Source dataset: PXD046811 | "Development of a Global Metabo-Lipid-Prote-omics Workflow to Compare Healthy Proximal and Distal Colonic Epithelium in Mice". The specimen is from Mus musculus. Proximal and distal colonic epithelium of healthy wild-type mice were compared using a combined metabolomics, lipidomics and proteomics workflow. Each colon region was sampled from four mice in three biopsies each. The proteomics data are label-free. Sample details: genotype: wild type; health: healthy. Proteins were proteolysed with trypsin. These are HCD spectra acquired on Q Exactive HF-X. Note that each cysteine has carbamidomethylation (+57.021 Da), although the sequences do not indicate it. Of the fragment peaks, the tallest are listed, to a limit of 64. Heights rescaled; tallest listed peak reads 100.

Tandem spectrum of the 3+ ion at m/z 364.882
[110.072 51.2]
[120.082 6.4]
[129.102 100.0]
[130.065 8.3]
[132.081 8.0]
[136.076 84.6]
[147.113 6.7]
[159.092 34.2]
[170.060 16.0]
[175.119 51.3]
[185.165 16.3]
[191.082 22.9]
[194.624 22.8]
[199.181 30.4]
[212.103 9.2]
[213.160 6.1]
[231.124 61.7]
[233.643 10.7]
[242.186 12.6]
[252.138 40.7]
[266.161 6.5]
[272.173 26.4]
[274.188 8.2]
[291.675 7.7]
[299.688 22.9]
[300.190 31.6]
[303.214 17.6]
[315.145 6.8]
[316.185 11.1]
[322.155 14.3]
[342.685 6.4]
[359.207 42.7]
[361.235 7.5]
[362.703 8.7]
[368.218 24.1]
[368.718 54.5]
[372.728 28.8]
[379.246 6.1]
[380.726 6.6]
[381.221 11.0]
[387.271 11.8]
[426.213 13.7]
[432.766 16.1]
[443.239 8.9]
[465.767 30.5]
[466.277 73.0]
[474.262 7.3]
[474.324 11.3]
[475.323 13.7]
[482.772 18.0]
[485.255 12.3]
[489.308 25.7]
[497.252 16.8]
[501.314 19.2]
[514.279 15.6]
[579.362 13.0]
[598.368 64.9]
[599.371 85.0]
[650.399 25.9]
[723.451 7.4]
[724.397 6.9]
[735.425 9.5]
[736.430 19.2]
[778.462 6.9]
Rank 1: KWQAIYKR
Assignment confidence: secure, 99%
PTMs: none | Calculated mass: 1091.6240 Da | Backbone bonds with an ion: 7 of 7 | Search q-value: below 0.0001 | Protein's organism: Mus musculus | Neutral mass: 1091.624 Da | Order not fixed by the main ion series: none
Labelled peaks: 136.076 (Y immonium), 159.092 (W immonium), 175.119 (y1), 233.643 (y3++), 303.214 (y2), 359.207 (prec-NH3+++), 381.221 (y6-NH3++), 426.213 (b3-NH3), 443.239 (b3), 466.277 (y3), 474.262 (y7-NH3++), 482.772 (y7++), 497.252 (b4-NH3), 514.279 (b4), 579.362 (y4), 650.399 (y5), 778.462 (y6)
Likely also present: LLKHPNIVR [z=3] - 274.188 (y2), 387.271 (y3), 501.314 (y4), 598.368 (y5), 735.425 (y6)